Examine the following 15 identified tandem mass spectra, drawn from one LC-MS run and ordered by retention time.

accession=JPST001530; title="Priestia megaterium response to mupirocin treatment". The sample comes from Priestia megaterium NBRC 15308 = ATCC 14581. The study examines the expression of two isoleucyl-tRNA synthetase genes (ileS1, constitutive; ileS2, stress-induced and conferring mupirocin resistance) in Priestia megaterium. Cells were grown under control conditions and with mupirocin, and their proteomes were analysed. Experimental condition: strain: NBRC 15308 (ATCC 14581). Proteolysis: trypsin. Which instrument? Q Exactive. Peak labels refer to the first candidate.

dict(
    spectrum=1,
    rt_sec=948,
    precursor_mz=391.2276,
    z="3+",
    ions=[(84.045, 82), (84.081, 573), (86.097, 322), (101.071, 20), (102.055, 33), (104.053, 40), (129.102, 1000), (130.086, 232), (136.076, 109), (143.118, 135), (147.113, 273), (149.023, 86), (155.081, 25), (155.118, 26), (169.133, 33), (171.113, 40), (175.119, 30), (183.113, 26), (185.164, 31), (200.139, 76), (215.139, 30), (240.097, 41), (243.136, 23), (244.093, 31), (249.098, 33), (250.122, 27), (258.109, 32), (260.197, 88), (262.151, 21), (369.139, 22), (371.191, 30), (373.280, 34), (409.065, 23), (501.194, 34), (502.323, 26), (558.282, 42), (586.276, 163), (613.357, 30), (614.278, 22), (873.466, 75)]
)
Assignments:
immonium E-18	84.045
immonium K-17	84.081
immonium L/I	86.097
immonium Q	101.071
immonium E	102.055
y1-18	129.102
y1-17	130.086
a2	143.118
y1	147.113
b2	171.113
y2	260.197
internal QEL	371.191
y3	373.280
internal NEQE	501.194
y4	502.323
y5-17	613.357
y7	873.466
Sequence: VAKNEQELIK, probability 99%

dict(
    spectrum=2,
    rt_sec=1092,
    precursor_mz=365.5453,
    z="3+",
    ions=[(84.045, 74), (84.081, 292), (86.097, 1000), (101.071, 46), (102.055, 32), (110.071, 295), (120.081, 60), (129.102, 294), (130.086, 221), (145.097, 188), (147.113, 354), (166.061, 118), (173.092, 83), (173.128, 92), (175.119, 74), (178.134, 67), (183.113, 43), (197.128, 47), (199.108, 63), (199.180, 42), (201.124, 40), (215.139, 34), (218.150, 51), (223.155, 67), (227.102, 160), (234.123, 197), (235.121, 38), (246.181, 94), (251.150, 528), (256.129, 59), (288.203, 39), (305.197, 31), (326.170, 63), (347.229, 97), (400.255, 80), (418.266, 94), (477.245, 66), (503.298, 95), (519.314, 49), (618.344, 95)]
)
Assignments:
immonium E-18	84.045
immonium K-17	84.081
immonium L/I	86.097
immonium E	102.055
immonium H	110.071
y1-18	129.102
y1-17	130.086
internal TA-28	145.097
y1	147.113
internal TA	173.092
internal PE-28	199.108
y4-17(2+)	201.124
a2	223.155
internal PE	227.102
internal HP	235.121
y2	246.181
b2	251.150
internal PEV	326.170
y3	347.229
y4-18	400.255
y4	418.266
b4	477.245
y5	519.314
Sequence: LHPEVTATVK, probability 99%

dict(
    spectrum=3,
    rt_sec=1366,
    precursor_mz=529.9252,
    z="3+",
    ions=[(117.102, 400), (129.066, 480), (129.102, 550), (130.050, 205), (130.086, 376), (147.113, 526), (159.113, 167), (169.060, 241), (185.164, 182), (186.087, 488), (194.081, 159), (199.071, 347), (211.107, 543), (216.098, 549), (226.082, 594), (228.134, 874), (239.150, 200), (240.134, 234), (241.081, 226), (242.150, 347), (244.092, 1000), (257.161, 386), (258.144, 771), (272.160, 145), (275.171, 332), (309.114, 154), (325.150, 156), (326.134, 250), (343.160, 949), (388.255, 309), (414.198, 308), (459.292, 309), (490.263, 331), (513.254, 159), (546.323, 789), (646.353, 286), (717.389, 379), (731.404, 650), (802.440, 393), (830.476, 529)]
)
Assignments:
internal AG	129.066
y1-18	129.102
y1-17	130.086
y1	147.113
internal AN	186.087
a2	216.098
b2-18	226.082
internal LQ	242.150
b2	244.092
y2-18	257.161
y2-17	258.144
internal SAL	272.160
y2	275.171
b3-18	325.150
b3-17	326.134
b3	343.160
y3	388.255
b4	414.198
y4	459.292
y5	546.323
y7	731.404
y8	802.440
Sequence: NEVANEEAGQSALQK, probability 99%
Likely co-fragmented peptide: VQLAGVTNQK [z=2] - b2 228.134, y4 490.263, y6 646.353, y7 717.389, y8 830.476

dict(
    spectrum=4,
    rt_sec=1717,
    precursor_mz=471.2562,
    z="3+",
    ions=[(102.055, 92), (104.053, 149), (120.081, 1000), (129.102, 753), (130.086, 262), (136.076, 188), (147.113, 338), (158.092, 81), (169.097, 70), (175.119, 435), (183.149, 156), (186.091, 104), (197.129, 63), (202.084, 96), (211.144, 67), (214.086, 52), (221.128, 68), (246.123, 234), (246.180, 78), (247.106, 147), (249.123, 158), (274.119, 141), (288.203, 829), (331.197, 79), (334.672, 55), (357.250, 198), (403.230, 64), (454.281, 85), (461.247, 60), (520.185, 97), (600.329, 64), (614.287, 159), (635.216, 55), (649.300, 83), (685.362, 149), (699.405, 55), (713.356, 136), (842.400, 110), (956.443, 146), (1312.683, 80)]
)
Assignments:
immonium E	102.055
y1-18	129.102
y1-17	130.086
y1	147.113
y3	357.250
y5	600.329
b5	614.287
a6	685.362
y6	699.405
b6	713.356
y11	1312.683
Sequence: VNDREVVENPLK, probability 99%

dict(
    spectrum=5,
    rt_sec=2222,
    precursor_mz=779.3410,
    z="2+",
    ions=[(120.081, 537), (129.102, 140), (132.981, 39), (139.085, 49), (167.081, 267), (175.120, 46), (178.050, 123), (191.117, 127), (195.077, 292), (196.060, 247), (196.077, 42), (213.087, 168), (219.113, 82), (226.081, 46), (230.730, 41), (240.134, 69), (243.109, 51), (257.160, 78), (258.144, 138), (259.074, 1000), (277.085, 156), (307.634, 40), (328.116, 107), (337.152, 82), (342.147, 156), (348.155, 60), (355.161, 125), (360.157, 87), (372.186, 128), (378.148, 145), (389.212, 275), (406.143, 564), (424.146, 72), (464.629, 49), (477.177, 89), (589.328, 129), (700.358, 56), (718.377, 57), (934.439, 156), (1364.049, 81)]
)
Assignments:
immonium F	120.081
y1-18	129.102
internal FA-28	191.117
b2-64	213.087
internal FA	219.113
internal NQ	243.109
y2-18	257.160
y2-17	258.144
b2-18	259.074
b2	277.085
internal FAE	348.155
y3-17	372.186
y3	389.212
b3-18	406.143
b3	424.146
b4-18	477.177
y5	589.328
y6-18	700.358
y6	718.377
y8	934.439
Sequence: EM(ox)FAETDETVNQK, probability 99%

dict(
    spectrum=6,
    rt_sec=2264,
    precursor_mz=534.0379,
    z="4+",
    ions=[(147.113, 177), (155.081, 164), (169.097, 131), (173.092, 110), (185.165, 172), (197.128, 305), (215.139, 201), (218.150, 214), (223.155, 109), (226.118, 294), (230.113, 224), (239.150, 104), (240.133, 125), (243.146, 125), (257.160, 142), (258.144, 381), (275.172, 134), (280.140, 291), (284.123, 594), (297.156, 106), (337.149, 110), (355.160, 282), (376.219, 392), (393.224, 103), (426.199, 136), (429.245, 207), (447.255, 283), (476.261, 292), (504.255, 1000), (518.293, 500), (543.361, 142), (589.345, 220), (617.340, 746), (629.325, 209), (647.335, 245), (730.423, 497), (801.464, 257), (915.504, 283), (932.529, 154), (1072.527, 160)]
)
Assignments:
y1	147.113
internal AT-18	155.081
internal PA	169.097
internal AT	173.092
a2	215.139
internal TQ	230.113
internal NK	243.146
y2-18	257.160
y2-17	258.144
y2	275.172
internal AAH	280.140
internal PAD	284.123
internal PADA	355.160
y3	376.219
internal LAAH	393.224
internal PADAA	426.199
y4-18	429.245
y4	447.255
b5-18	504.255
y5	518.293
b6-18	617.340
y6-18	629.325
y6	647.335
b7-18	730.423
b8-18	801.464
b9-18	915.504
y11	1072.527
Sequence: ELAAHILANKPADAAEAATQK, probability 90%

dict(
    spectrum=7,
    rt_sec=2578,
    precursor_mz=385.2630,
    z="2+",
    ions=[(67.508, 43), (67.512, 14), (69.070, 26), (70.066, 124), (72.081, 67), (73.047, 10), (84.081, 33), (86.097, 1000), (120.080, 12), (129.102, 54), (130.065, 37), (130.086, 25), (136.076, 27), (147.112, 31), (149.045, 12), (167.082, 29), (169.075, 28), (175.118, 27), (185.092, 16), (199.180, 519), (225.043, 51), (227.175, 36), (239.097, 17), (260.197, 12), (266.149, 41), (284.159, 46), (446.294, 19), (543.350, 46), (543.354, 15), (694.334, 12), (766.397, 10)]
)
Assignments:
immonium P	70.066
immonium V	72.081
immonium K-17	84.081
immonium L/I	86.097
y1-18	129.102
y1-17	130.086
y1	147.112
internal PS-18	167.082
internal PS	185.092
a2	199.180
b2	227.175
y2	260.197
internal PSV-18	266.149
internal PSV	284.159
y4	446.294
y5	543.350
Sequence: LIPSVLK, probability 90%

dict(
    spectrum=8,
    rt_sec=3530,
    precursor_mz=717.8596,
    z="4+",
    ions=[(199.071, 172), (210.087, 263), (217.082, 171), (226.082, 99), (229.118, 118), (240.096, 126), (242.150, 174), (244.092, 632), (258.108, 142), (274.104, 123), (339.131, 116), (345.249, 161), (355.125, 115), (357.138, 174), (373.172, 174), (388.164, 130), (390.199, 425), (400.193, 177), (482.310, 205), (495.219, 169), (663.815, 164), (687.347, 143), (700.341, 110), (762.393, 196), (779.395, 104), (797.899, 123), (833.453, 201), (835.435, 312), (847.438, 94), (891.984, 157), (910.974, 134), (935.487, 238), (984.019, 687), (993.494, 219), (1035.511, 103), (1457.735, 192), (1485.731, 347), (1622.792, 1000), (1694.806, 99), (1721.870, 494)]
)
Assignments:
internal SEG	274.104
y3	345.249
b4-18	357.138
internal SEGV	373.172
internal SYH	388.164
y4	482.310
y7	833.453
y14(2+)	835.435
y15(2+)	891.984
y16(2+)	935.487
y17(2+)	984.019
Sequence: GTSEGVDQQPSIFSRPSYVTSYHVVK, probability 90%

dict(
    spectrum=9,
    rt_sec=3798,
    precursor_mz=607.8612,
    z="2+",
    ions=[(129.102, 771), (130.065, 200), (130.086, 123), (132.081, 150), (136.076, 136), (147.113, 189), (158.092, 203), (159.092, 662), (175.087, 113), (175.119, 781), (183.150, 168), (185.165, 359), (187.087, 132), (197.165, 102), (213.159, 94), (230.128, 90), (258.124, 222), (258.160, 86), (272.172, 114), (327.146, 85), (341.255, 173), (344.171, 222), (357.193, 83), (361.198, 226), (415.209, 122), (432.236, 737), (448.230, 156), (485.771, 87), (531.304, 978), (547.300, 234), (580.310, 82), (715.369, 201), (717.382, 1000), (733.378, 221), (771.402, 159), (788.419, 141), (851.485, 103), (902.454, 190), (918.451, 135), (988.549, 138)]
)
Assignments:
y1-18	129.102
y1-17	130.086
immonium Y	136.076
y1	147.113
y8-18(2+)	485.771
y7	851.485
y8	988.549
Sequence: ILHSLLEYVK, probability 90%

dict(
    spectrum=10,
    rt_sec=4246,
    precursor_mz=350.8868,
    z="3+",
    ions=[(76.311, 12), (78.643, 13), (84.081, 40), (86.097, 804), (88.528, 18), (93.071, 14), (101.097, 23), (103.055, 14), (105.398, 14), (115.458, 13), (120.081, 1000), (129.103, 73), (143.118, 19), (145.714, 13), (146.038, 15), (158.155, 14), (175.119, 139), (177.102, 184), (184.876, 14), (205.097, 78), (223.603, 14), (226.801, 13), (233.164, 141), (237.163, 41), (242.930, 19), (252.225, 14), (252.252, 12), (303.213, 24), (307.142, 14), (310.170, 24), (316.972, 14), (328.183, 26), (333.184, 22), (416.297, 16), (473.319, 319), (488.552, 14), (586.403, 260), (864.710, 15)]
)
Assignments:
immonium K-17	84.081
immonium L/I	86.097
immonium F	120.081
y1	175.119
internal FG-28	177.102
internal FG	205.097
a2	233.164
y4(2+)	237.163
y2	303.213
y3	416.297
y4	473.319
y5	586.403
Sequence: LFGFLGLKR, probability 99%

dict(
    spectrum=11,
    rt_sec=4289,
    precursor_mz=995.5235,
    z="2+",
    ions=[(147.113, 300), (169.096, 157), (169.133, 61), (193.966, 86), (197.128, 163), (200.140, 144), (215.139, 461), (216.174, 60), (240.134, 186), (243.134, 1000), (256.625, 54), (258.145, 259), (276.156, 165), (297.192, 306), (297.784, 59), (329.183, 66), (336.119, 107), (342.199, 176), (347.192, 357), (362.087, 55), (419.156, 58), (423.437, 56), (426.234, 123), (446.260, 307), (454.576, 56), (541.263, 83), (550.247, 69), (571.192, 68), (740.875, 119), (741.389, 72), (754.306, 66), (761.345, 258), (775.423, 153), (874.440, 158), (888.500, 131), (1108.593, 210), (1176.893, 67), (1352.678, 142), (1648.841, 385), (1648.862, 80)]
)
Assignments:
y1	147.113
internal PA	169.096
internal VP-28	169.133
internal VP	197.128
internal AK	200.140
a2	215.139
b2	243.134
y2-18	258.145
y2	276.156
internal PAK	297.192
y3-18	329.183
internal DGY	336.119
b3	342.199
y3	347.192
internal PAKE	426.234
y4	446.260
internal PAKED	541.263
y13(2+)	740.875
y7	775.423
y8	888.500
y10	1108.593
y12	1352.678
y15	1648.841
Sequence: IEVPAKEDGYISEIVAEK, probability 99%

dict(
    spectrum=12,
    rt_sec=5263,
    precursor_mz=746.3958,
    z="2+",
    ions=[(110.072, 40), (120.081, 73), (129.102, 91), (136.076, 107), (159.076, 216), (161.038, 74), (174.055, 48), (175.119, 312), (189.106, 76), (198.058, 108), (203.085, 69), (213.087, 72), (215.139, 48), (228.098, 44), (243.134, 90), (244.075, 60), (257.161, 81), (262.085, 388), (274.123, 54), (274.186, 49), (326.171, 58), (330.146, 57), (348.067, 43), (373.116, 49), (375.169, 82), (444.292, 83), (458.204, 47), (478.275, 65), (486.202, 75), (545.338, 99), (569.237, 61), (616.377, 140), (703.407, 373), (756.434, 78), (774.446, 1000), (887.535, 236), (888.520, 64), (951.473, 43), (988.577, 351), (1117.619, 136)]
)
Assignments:
b2	159.076
internal GC	161.038
y1	175.119
internal TI	215.139
internal LE	243.134
b3-18	244.075
y2-17	257.161
b3	262.085
internal GCL	274.123
y2	274.186
b4	375.169
y4	444.292
b5-18	486.202
y5	545.338
y6	616.377
y7	703.407
y8-18	756.434
y8	774.446
y9	887.535
y10	988.577
y11	1117.619
Sequence: TGCLETIASATGIVR, probability 99%

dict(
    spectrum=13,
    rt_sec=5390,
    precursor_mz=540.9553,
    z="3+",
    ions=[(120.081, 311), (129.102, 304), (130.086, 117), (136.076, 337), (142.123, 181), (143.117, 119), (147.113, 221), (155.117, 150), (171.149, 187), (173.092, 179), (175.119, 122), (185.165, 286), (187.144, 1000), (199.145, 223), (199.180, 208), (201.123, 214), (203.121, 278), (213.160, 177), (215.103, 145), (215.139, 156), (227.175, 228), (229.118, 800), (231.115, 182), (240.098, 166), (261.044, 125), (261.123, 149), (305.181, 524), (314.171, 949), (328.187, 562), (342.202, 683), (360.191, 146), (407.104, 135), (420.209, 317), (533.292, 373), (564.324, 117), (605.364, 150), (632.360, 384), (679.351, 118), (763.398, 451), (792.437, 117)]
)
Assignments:
y1-18	129.102
y1-17	130.086
y1	147.113
a2	187.144
b2	215.139
y3	305.181
internal VID	328.187
y4	420.209
y5	533.292
y6	632.360
y7	763.398
Sequence: TLTAVDSAVMVIDGTK, probability 90%

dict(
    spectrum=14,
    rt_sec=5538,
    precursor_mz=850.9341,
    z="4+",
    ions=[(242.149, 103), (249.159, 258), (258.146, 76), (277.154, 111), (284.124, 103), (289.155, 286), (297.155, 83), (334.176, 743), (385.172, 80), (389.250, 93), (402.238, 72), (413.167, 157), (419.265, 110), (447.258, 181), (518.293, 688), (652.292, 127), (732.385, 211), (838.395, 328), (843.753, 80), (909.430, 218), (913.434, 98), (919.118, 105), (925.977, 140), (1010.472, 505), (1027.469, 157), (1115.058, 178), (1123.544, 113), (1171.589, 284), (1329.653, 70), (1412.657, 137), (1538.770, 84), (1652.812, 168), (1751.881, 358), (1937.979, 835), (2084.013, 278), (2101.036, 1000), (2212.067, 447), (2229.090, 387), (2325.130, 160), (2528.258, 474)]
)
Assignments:
internal LQ	242.149
internal LY-28	249.159
internal LY	277.154
internal PEG	284.124
b3	334.176
y3	389.250
internal PEGE	413.167
a4	419.265
b4	447.258
y4	518.293
y6	732.385
y16(2+)	925.977
y19(2+)	1115.058
y20(2+)	1171.589
y13	1538.770
y14	1652.812
y15	1751.881
y17	1937.979
y18-17	2084.013
y18	2101.036
y19-17	2212.067
y19	2229.090
y20-17	2325.130
y22	2528.258
Sequence: GLYIISPEGELQYSVVNHNNIGRDVDETLR, probability 90%

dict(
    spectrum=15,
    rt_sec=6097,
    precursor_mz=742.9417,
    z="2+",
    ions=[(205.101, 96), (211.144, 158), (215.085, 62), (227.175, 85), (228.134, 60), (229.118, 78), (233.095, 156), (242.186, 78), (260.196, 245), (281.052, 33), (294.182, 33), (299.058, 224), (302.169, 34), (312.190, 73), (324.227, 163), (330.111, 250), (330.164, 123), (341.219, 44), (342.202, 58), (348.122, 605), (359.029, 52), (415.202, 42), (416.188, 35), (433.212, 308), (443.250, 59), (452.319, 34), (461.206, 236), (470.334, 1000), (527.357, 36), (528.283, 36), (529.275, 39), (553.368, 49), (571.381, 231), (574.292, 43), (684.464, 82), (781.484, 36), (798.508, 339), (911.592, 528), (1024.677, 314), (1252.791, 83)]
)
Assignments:
a2	205.101
internal PI	211.144
b2-18	215.085
internal II	227.175
internal LN	228.134
internal DI	229.118
b2	233.095
y2-18	242.186
y2	260.196
internal LTP-18	294.182
internal LTP	312.190
internal PIL	324.227
b3-18	330.111
internal TDI	330.164
internal ILN	341.219
internal DII	342.202
b3	348.122
a4	433.212
internal TDII	443.250
b4	461.206
y4	470.334
y5-18	553.368
y5	571.381
b5	574.292
y6	684.464
y7-17	781.484
y7	798.508
y8	911.592
y9	1024.677
y11	1252.791
Sequence: MTDIILNLTPILK, probability 99%